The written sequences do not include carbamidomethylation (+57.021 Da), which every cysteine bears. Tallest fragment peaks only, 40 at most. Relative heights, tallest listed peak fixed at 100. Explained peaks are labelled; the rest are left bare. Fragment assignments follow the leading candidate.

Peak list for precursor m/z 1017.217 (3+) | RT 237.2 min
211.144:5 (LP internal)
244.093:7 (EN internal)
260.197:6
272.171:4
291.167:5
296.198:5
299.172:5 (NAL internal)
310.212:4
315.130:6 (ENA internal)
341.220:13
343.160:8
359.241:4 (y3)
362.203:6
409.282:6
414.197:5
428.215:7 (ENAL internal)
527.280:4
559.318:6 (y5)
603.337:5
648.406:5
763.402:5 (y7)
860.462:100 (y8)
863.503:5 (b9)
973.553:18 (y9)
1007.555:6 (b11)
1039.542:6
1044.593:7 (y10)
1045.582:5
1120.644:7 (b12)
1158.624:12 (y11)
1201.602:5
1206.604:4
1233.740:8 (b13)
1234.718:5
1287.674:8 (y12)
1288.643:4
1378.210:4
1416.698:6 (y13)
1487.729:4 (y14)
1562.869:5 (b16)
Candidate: ALRPSGPALSGLLSLEAEENALPGFAEALR, probability 90%
Mods: none | Calculated monoisotopic mass: 3048.6244 Da | Explained intensity: 68% | Protein match: Phosphopantothenate--cysteine ligase (PPCS, Q9HAB8) | Organism: Homo sapiens | Neutral mass: 3048.629 Da | Residues the ladder does not order: A1-L9, S10-G11, S14-E16, G24-F25, A26-E27, A28-R30

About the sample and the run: This sample is of Homo sapiens origin. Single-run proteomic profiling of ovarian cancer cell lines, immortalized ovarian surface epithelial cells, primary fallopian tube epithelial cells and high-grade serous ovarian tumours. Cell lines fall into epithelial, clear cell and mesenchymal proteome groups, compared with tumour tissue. Recorded for this sample: material: cell line; strain: COV318. For these spectra the fragmentation method was HCD.